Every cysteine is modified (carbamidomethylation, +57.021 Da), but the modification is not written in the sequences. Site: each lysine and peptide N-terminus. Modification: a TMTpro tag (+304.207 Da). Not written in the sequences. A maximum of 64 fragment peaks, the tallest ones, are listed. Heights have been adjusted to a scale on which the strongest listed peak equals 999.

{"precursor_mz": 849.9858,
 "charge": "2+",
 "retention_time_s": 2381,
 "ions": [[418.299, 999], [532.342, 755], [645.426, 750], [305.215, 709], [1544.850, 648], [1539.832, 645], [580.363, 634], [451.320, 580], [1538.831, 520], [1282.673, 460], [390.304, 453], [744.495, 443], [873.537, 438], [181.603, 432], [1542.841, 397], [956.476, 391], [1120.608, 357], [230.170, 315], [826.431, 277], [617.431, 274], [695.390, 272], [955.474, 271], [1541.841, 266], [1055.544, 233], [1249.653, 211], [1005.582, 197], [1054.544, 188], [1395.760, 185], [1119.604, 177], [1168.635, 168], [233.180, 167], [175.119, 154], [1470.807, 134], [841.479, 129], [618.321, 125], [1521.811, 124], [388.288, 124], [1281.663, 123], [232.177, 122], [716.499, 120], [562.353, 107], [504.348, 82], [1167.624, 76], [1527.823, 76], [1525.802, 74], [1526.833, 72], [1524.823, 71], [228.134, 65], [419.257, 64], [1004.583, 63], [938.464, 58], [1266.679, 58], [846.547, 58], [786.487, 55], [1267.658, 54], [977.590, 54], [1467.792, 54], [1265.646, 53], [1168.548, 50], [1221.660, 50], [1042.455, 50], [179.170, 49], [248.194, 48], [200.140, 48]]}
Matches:
  INLVEMDEK: 0.99
Precursor error: +3.0 ppm
Bonds covered: 8 of 8
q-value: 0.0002
Marked peaks:
451.320 y1
580.363 y2
695.390 y3
826.431 y4
955.474 y5
1054.544 y6
1167.624 y7
1281.663 y8
418.299 b1
532.342 b2
645.426 b3
744.495 b4
873.537 b5
1004.583 b6
1119.604 b7
562.353 y2-H2O
390.304 a1
504.348 a2
617.431 a3
716.499 a4
200.140 internal-NL-CO
228.134 internal-NL
305.215 cleaved tag
1055.544 y6+i

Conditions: The sample was prepared from Mus musculus. The sample: multiplex: pooled TMTpro-16plex channels of mixed experimental conditions. Proteins were subjected to digestion with trypsin. MS/MS on Orbitrap Eclipse, fragmentation by HCD.